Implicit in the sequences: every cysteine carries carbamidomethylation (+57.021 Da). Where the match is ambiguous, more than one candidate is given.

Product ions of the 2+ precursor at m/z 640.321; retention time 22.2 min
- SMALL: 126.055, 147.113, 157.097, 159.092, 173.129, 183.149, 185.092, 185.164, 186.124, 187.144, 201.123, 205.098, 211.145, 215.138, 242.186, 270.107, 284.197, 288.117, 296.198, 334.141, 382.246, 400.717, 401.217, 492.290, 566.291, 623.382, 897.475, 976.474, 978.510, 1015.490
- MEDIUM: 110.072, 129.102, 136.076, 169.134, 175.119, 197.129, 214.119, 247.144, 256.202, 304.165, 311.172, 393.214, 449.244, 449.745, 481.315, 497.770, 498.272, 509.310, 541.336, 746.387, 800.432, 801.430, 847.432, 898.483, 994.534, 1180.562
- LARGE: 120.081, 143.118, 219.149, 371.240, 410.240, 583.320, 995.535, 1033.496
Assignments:
| m/z | ion |
|---|---|
| 175.119 | y1 |
| 371.240 | y3 |
| 583.320 | y5 |
| 746.387 | y6 |
| 847.432 | y7 |
| 976.474 | y8 |
| 1033.496 | y9 |
| 1180.562 | y10 |
| 247.144 | b2 |
| 304.165 | b3 |
| 566.291 | y5-NH3 |
| 1015.490 | y9-H2O |
| 219.149 | a2 |
| 270.107 | internal GET-H2O |
| 288.117 | internal GET |
| 334.141 | internal FGE |
| 120.081 | imm(F) |
| 136.076 | imm(Y) |
Peptide candidates:
1. VFGETYPDPVR	99%
Monoisotopic mass: 1278.6245 Da
Cleavages seen: 8 of 10
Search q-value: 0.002
Source protein: Alanine--tRNA ligase, mitochondrial (ALA1, P40825)
Location: 706-716
Organism: Saccharomyces cerevisiae
Precursor neutral mass: 1278.627 Da
Peptide ends: one end was not made by the enzyme

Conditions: Material from Saccharomyces cerevisiae was analysed. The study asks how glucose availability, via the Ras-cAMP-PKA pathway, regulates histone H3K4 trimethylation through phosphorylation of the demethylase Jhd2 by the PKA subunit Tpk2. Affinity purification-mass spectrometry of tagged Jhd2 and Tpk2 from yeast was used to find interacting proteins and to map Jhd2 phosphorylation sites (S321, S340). Sample details: material: affinity-purified protein complexes from cell lysate; medium: YPD rich medium; time: grown to OD600 1.0; extract: anti-FLAG or IgG bead affinity purification, on-bead trypsin digest. Proteins were digested with trypsin. Spectra were acquired by HCD fragmentation; the instrument was Q Exactive HF.